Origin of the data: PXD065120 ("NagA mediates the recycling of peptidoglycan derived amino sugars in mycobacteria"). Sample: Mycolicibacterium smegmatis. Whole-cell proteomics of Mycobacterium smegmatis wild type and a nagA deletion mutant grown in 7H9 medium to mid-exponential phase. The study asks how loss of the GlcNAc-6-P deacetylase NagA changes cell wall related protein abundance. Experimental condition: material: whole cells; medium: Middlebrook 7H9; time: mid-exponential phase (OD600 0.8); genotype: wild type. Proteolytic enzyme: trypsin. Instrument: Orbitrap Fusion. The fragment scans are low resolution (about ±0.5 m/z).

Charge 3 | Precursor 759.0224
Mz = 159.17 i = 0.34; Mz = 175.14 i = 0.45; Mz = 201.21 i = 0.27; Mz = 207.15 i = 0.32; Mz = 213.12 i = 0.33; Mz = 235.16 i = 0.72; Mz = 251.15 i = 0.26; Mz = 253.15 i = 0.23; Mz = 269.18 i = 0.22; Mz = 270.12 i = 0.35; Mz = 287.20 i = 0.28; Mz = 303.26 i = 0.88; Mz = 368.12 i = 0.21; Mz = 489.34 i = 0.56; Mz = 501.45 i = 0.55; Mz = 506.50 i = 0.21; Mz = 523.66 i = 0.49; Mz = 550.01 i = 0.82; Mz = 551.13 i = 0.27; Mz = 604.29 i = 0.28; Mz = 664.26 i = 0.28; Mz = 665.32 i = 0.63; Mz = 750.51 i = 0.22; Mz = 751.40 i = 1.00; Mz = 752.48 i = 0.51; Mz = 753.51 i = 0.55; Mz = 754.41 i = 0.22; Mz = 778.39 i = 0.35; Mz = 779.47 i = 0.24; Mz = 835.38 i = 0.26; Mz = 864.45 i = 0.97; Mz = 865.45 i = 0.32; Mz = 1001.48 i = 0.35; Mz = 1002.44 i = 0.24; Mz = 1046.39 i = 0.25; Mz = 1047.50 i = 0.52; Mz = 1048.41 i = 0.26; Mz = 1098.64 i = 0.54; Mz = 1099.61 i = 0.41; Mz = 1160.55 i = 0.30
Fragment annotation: 175.14 [y1], 303.26 [y3], 489.34 [y5], 604.29 [y6], 751.40 [y7], 864.45 [y8], 1001.48 [y9], 501.45 [y9^2], 1098.64 [y10], 550.01 [y10^2], 665.32 [b5-17], 778.39 [b6-17], 835.38 [b7-17], 1046.39 [b9-18], 1047.50 [b9-17], 287.20 [a2], 664.26 [b5-18 or y12^2], 159.17 [immonium W], 752.48 [y7 M+1], 865.45 [y8 M+1], 1002.44 [y9 M+1], 1048.41 [b9-17 M+1], 1099.61 [y10 M+1]
Leading candidate: QWDHDLGPDLPHLFDADGAR [90%]
Modified residues: none; Theoretical neutral mass: 2274.0454 Da; Matched intensity: 67%; Cleavages seen: 8 of 19; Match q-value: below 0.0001; Protein match: Peptidase S9, prolyl oligopeptidase (MSMEG_4633, A0R158); Position in protein: 170-189; Taxon: Mycolicibacterium smegmatis; Neutral mass: 2274.045 Da